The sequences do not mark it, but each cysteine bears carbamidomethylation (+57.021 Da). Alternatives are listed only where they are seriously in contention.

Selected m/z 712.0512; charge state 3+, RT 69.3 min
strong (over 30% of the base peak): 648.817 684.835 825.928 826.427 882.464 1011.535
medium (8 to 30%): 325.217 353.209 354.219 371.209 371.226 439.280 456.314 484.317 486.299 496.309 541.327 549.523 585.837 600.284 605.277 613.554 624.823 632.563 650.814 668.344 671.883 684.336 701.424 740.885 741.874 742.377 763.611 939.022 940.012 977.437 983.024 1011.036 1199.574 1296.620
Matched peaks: 486.299 y4, 1199.574 y10, 600.284 y10++, 1296.620 y11 +P, 648.817 y11++, 684.336 y12++ +A, 740.885 y13++ +L, 825.928 y15++ +GL, 882.464 y16++ +L, 939.022 y17++ +L, 1011.036 y19++ +GS, 371.226 b4, 484.317 b5 +L, 541.327 b6 +G, 353.209 b4-H2O, 456.314 a5, 826.427 y15++ isotope
Peptide call: IGSLLGLLAPHSCDTLPTIR
Chance of being right: 0.99
Not ruled out: none in contention
PTMs: only the fixed ones; Chemical formula: C94H160N26O28S; Monoisotopic mass: 2133.1616 Da; Precursor error: -14.0 ppm; Precursor neutral mass: 2133.132 Da

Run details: The sample: organism: Macaca fascicularis; material: sperm. Digest: trypsin. MS used: timsTOF Pro.